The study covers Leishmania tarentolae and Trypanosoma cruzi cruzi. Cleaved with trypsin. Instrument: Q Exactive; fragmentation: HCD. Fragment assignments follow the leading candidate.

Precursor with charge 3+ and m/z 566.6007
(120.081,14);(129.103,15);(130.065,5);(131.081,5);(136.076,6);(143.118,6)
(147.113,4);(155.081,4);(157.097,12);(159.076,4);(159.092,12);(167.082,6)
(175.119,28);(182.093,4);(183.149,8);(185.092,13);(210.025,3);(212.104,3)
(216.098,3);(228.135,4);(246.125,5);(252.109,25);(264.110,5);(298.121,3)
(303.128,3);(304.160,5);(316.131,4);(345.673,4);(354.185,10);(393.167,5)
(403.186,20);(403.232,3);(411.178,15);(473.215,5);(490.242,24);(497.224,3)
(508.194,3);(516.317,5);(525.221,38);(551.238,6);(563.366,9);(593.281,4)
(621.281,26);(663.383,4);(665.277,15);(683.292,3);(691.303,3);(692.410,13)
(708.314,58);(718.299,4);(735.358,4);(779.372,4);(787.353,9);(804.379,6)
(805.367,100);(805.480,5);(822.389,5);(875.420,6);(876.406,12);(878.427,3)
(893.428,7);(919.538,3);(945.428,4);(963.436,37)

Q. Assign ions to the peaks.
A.
- y1, 175.119
- y2, 304.160
- y3, 490.242
- y4, 621.281
- y5, 708.314
- y6, 805.367
- y6++, 403.186
- y7, 876.406
- y8, 963.436
- b3, 411.178
- b4, 525.221
- b6, 735.358
- b7, 822.389
- b8, 893.428
- y3-NH3, 473.215
- y6-H2O, 787.353
- y8-H2O, 945.428
- b3-H2O, 393.167
- b4-NH3, 508.194
- b5-NH3++, 303.128
- b7-H2O, 804.379
- b8-H2O, 875.420
- a2, 246.125
- a4, 497.224
- internal-SA-CO, 131.081
- internal-PS-CO, 157.097
- internal-SA, 159.076
- internal-PS-H2O, 167.082
- internal-PS, 185.092
- internal-NP, 212.104
- internal-HN, 252.109
- internal-WE-H2O, 298.121
- internal-WE, 316.131
- imm(W), 159.092

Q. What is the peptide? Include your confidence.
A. SWHNPLSAPSMWER 99%

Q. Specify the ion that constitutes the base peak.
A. You are looking at y6 at m/z 805.367, which corresponds to the last 6 residues (PSMWER), charge 1+.

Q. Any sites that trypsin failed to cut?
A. There are none.